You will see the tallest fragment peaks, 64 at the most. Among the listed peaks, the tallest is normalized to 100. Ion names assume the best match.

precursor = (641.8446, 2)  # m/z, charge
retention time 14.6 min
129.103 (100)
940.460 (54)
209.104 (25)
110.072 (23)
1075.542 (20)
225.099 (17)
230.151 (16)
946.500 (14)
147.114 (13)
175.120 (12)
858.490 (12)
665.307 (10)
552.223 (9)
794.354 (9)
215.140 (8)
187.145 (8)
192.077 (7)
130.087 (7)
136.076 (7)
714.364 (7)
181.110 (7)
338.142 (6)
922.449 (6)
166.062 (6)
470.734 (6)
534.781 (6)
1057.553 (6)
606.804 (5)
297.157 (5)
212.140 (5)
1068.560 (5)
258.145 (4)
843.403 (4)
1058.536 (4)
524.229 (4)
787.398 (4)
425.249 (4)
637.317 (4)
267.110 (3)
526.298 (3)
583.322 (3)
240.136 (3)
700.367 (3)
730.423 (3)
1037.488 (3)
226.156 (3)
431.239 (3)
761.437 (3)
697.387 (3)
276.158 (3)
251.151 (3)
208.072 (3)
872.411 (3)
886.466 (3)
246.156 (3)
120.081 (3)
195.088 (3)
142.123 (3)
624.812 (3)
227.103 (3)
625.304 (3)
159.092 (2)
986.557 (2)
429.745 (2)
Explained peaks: 147.114 -> y1 +K; 276.158 -> y2 +E; 526.298 -> y4 +HL; 583.322 -> y5 +G; 714.364 -> y6 +M; 843.403 -> y7 +E; 940.460 -> y8 +P; 470.734 -> y8^2+; 1068.560 -> y9 +K; 534.781 -> y9^2+; 215.140 -> b2 +LT; 700.367 -> b6; 129.103 -> y1-H2O; 130.087 -> y1-NH3; 258.145 -> y2-H2O; 922.449 -> y8-H2O; 187.145 -> a2; 552.223 -> PEMGH internal; 665.307 -> PEMGHL internal; 110.072 -> immonium H
Peptide call: LTKPEMGHLEK [99%]
PTMs: none; Theoretical neutral mass: 1281.6751 Da; Precursor mass error: -0.4 ppm; Share of listed intensity explained: 52%; Bond coverage: 8 of 10; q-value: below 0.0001; Precursor neutral mass: 1281.675 Da

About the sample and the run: The enzyme used for digestion was trypsin. Fragmentation by HCD.